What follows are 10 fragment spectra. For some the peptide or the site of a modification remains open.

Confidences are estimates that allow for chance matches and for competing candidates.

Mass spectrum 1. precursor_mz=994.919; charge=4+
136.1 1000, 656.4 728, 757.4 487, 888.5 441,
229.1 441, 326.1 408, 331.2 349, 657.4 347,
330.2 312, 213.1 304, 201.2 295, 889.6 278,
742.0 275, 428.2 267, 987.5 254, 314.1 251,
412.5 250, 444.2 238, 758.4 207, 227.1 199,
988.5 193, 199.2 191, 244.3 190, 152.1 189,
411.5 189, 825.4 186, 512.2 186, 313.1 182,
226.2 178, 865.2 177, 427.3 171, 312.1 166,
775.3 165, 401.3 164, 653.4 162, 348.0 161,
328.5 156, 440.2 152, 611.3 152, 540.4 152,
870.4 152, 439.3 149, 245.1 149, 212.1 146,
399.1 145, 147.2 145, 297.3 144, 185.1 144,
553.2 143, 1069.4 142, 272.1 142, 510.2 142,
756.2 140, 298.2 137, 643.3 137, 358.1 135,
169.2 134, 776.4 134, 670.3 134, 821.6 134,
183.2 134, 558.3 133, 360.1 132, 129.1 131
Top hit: unknown

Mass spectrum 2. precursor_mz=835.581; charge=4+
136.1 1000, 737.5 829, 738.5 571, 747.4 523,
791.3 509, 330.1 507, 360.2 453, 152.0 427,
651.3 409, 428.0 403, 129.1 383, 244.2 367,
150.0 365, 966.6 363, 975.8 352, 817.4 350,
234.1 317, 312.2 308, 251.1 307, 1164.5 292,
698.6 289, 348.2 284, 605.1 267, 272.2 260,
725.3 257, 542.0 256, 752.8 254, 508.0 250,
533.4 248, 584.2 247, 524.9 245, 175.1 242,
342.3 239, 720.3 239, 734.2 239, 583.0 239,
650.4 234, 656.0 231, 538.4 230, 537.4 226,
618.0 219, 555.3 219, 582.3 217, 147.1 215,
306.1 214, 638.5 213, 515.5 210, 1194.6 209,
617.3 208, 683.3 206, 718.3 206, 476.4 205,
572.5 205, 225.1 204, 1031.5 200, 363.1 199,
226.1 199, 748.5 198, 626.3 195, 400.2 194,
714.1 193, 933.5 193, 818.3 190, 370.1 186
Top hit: IHNGTDSENDEPS(+79.97)NANASDSES(+79.97)EELHRPK
Certainty: very low, 25%
Close rivals: IHNGTDS(+79.97)ENDEPSNANASDSES(+79.97)EELHRPK (very low, 15%); IHNGTDSENDEPS(+79.97)NANASDS(+79.97)ESEELHRPK (very low, 15%); IHNGTDSENDEPS(+79.97)NANAS(+79.97)DSESEELHRPK (very low, 10%); other (very low, 35%)
Fragment assignments for the first candidate:
147.1  y1
244.2  y2
400.2  y3
537.4  y4
650.4  y5
538.4  y8^2
584.2  y15^3
251.1  b2
725.3  b7
363.1  b7^2
428.0  b8^2
129.1  y1-H2O
348.2  b3-NH3
975.8  b19-H3PO4^2
791.3  y20^3 or y14-H3PO4^2
1194.6  y21-H3PO4^2 or b11-H2O

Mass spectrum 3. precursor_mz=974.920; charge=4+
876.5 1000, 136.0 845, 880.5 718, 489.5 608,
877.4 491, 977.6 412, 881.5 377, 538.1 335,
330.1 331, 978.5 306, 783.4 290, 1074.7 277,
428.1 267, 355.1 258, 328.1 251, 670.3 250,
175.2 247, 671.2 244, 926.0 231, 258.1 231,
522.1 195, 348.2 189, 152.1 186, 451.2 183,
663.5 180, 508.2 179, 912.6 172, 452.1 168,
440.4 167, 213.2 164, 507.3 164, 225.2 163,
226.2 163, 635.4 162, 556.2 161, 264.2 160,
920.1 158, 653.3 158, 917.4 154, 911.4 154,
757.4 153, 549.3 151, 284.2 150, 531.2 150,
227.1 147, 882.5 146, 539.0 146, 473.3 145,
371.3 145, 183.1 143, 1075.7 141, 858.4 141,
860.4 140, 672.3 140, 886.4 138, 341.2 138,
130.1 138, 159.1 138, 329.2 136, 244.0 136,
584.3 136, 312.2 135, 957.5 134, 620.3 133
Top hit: no peptide assigned

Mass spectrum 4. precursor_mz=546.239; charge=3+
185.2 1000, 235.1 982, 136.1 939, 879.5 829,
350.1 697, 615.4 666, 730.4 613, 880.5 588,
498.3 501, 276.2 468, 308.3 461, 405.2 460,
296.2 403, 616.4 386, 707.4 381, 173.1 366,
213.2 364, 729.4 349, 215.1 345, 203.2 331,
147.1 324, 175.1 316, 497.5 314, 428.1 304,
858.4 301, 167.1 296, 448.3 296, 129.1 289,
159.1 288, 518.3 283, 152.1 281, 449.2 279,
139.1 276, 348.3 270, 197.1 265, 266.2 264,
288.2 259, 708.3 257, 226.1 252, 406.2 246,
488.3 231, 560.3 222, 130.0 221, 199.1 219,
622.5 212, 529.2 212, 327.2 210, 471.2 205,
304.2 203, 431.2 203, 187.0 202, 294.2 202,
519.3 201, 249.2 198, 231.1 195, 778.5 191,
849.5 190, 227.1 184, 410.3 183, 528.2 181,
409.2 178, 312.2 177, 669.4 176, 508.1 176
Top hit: S(+79.97)PEFTHENPLETR
Certainty: fairly high, 90%
Close rivals: SPEFT(+79.97)HENPLETR (very low, 10%)
Fragment assignments for the first candidate:
175.1  y1
276.2  y2
405.2  y3
203.2  y3^2
518.3  y4
615.4  y5
308.3  y5^2
729.4  y6
858.4  y7
498.3  y8^2
622.5  y10^2
560.3  b9^2
167.1  b2-H3PO4
296.2  b3-H3PO4

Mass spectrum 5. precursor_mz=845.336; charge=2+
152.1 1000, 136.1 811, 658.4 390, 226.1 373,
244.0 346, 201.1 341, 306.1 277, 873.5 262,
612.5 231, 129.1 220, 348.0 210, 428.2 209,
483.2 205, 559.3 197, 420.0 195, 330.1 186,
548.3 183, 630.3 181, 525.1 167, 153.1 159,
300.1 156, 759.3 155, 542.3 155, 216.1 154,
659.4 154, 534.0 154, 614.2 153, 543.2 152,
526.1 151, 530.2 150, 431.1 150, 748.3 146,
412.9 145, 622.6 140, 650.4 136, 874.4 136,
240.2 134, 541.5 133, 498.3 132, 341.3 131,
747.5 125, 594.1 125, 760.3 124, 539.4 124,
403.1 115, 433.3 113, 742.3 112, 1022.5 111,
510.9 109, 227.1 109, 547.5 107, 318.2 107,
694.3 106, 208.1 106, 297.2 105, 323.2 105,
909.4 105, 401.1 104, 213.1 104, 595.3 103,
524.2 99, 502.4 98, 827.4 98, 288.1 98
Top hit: KPDSMVTNSST(+79.97)ENEA
Certainty: low, 45%
Close rivals: KPDSMVTNS(+79.97)STENEA (very low, 35%); KPDSMVTNSS(+79.97)TENEA (very low, 20%)
Fragment assignments for the first candidate:
226.1  b2
341.3  b3
428.2  b4
559.3  b5
658.4  b6
759.3  b7
873.5  b8
201.1  y2-H2O
208.1  b2-H2O
323.2  b3-H2O
542.3  b5-NH3
742.3  b7-NH3
630.3  a6 or b12-H3PO4^2
659.4  b6 iso1
874.4  b8 iso1

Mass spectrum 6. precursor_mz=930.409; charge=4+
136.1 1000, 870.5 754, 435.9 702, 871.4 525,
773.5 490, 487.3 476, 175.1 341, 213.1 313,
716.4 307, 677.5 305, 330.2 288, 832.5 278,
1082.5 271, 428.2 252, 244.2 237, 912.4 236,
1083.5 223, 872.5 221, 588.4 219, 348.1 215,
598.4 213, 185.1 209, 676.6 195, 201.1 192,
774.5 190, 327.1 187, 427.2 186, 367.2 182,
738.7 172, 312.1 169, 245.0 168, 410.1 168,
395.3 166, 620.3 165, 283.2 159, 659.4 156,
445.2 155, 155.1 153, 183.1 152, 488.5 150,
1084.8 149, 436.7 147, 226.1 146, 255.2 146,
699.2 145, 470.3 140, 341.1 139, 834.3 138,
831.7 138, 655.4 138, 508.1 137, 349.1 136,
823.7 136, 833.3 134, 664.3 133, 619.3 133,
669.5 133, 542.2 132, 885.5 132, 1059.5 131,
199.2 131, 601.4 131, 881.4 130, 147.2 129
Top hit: unidentified

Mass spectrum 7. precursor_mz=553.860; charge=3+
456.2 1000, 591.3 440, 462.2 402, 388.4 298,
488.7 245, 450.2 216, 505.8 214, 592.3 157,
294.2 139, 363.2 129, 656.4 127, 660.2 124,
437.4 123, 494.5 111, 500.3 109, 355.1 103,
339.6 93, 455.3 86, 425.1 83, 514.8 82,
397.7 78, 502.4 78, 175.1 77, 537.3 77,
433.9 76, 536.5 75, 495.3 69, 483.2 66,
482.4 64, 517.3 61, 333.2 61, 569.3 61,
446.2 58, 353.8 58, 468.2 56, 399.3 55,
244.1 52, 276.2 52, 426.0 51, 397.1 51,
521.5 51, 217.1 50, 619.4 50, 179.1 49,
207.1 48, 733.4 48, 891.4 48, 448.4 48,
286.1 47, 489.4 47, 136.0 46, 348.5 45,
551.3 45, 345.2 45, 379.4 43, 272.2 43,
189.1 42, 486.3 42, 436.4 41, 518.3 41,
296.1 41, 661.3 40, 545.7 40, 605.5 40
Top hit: RHS(+79.97)HS(+79.97)HS(+79.97)PMSTR
Certainty: high, 98%
Fragment assignments:
175.1  y1
363.2  y3
591.3  y5
355.1  y8^3
456.2  y10^3
294.2  b2
462.2  b10^3
345.2  y3-H2O
660.2  y6-H3PO4
399.3  y7-H3PO4^2
551.3  y9-H3PO4^2
500.3  b4-H3PO4
486.3  b7-H3PO4^2
592.3  y5 iso1
661.3  y6-H3PO4 iso1

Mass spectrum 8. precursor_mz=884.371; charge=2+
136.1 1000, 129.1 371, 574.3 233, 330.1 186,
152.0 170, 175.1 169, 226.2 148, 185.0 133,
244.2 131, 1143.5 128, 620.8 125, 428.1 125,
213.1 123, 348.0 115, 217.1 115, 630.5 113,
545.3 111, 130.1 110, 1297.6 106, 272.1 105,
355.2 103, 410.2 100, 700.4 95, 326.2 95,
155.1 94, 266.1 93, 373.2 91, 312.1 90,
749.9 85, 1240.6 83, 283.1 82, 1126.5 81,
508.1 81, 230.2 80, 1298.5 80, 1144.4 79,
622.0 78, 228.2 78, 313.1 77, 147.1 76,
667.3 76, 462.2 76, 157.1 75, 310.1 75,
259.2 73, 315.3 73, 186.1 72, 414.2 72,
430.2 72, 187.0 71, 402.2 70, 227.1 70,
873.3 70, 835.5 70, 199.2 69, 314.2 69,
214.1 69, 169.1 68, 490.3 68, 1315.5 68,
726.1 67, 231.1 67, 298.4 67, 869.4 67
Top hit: no confident match

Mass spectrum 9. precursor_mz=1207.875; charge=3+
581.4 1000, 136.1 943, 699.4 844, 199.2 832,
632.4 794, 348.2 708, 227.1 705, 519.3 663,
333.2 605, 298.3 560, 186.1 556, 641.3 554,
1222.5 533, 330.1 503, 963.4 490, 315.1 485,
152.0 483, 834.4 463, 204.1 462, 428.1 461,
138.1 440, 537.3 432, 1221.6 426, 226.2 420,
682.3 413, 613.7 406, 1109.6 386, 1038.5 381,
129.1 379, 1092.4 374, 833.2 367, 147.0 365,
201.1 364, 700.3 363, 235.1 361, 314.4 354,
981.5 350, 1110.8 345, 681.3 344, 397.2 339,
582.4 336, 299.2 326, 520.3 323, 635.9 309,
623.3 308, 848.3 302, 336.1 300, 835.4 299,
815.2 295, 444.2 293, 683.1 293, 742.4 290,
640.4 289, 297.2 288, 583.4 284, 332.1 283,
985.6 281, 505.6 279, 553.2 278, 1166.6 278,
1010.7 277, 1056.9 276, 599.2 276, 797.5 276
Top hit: no peptide assigned

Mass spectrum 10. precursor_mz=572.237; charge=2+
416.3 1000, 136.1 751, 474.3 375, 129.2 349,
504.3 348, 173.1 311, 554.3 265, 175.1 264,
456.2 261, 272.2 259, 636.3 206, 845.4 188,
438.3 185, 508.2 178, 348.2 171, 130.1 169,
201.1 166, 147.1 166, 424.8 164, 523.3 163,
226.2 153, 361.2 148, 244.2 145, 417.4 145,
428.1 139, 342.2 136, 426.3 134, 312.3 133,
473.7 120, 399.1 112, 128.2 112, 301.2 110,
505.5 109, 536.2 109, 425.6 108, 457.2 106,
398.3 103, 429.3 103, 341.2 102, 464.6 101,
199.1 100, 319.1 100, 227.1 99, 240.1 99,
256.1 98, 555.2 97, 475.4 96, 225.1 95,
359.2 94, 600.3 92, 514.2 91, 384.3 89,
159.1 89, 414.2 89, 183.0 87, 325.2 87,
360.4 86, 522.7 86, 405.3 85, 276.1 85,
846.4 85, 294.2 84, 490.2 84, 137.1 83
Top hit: VTGSTS(+79.97)DPGSR
Certainty: low, 50%
Close rivals: VTGS(+79.97)TSDPGSR (very low, 25%); VTGST(+79.97)SDPGSR (very low, 20%)
Fragment assignments for the first candidate:
175.1  y1
319.1  y3
416.3  y4
201.1  b2
244.2  y2-H2O
600.3  y6-H3PO4
845.4  y9-H3PO4
183.0  b2-H2O
240.1  b3-H2O
428.1  b5-H2O
173.1  a2
417.4  y4 iso1
846.4  y9-H3PO4 iso1

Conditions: The sample was sourced from Mus musculus. The mass spectrometer was Orbitrap Fusion Lumos. Expect fragment mass errors of up to 0.5 m/z.